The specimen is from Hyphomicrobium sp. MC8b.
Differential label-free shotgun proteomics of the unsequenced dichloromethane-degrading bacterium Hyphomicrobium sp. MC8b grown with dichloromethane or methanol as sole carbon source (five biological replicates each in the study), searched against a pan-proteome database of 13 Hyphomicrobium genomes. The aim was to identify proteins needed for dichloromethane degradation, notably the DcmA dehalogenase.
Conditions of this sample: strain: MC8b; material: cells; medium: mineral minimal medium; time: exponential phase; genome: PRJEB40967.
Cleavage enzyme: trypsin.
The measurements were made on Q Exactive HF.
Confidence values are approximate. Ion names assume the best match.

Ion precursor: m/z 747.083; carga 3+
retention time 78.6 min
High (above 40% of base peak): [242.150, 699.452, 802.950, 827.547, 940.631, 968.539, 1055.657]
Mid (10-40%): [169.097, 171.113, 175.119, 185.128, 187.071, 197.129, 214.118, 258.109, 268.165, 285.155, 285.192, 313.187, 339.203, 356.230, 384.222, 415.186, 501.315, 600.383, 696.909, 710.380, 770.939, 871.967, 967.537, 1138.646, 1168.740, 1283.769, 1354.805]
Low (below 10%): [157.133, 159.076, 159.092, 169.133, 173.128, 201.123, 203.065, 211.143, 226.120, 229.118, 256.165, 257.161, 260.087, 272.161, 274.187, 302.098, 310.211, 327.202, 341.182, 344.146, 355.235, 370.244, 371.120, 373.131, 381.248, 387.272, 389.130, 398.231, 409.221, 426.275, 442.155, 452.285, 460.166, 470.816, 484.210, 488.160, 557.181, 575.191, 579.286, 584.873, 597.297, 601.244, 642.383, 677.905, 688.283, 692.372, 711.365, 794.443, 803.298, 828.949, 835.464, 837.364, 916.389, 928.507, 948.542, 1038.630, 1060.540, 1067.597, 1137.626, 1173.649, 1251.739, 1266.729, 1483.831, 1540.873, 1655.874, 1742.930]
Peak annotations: y1 (175.119), y2 (274.187), y3 (387.272), y8 (940.631), y8(2+) (470.816), y9 (1055.657), y10 (1168.740), y10(2+) (584.873), y11 (1283.769), y11(2+) (642.383), y12 (1354.805), y12(2+) (677.905), y13 (1483.831), y14 (1540.873), y14(2+) (770.939), y16 (1742.930), y16(2+) (871.967), y17(2+) (928.507), b3 (242.150), b4 (313.187), b5 (384.222), y2-NH3 (257.161), y3-NH3 (370.244), y9-NH3 (1038.630), y11-NH3 (1266.729), a4 (285.192), a5 (356.230), AAL internal (256.165), GT(fo)A internal (258.109), SDG internal (260.087), ALS internal (272.161), DGT(fo) internal (302.098), VVQ internal (327.202), DLD internal (344.146), VAAL internal (355.235), SDGT(fo) internal (389.130)
Putative peptide: AAVAALSDGT(fo)ADLDVKVVQLVR
Est. probability: 85%
Alternative assignments: none
Mods: formylation on T10; Formula: C97H167N27O33; Monoisotopic mass: 2238.2220 Da; Share of listed intensity explained: 45%; Bond coverage: 14 of 21; Protein: Arginine--tRNA ligase (argS, A0A1I7NEG5); Position in protein: 369-390; Neutral mass: 2238.227 Da; Stretches of unproven order: A1-V3, S7-D8, V15-Q19